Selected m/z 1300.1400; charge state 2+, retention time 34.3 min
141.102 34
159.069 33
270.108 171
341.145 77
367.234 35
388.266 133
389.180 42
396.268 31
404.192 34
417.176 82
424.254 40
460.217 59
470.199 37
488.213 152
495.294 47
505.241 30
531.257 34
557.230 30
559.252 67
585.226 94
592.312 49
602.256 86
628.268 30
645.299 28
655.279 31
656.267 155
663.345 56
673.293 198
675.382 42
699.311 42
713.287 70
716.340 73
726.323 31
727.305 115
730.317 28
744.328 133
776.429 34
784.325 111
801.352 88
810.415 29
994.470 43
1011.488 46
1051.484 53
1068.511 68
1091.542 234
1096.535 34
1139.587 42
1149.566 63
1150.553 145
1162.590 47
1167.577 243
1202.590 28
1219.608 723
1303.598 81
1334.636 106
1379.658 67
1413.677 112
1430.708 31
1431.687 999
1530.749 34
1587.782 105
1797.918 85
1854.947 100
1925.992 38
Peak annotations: 341.145 = b4 | 488.213 = b5 | 559.252 = b6 | 673.293 = b7 | 744.328 = b8 | 801.352 = b9 | 1011.488 = b11 | 1068.511 = b12 | 1167.577 = b13 | 470.199 = b5-H2O | 655.279 = b7-H2O | 656.267 = b7-NH3 | 726.323 = b8-H2O | 727.305 = b8-NH3 | 784.325 = b9-NH3 | 994.470 = b11-NH3 | 1051.484 = b12-NH3 | 1149.566 = b13-H2O | 1150.553 = b13-NH3 | 141.102 = a2 | 460.217 = a5 | 531.257 = a6 | 645.299 = a7 | 716.340 = a8 | 1139.587 = a13 | 270.108 = internal-PGD | 367.234 = internal-PLGV | 404.192 = internal-FANA | 417.176 = internal-PGDF | 602.256 = internal-PGDFAN
Likeliest peptide: APGDFANAGPLGVPNGAPSM(ox)TSAEARK (highly likely, 90%)
PTMs: oxidation on M20; Molecular formula: C110H175N33O38S; Explained intensity: 41%; Backbone bonds with an ion: 9 of 26; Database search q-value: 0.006; From protein: Uncharacterized protein (PCOR1329_LOCUS47124, A0ABN9UBU8); Protein positions: 374-400; Observed mass: 2598.265 Da; Order not shown by the fragments: A1-D4, P10-L11, P14-K27

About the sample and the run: The sample was sourced from Prorocentrum donghaiense. Trypsin digestion, Strata-X C18 desalting, high-pH reversed-phase fractionation into 10 fractions, each analysed twice by nano-LC-MS/MS on a Q Exactive HF, data-dependent top-30 acquisition, label-free. Sample conditions: material: cells (field phytoplankton); setting: coastal sea, dinoflagellate bloom area; extract: tryptic peptides, high-pH reversed-phase fraction. Protein digestion was performed with trypsin. MS/MS on Q Exactive HF, fragmentation by HCD.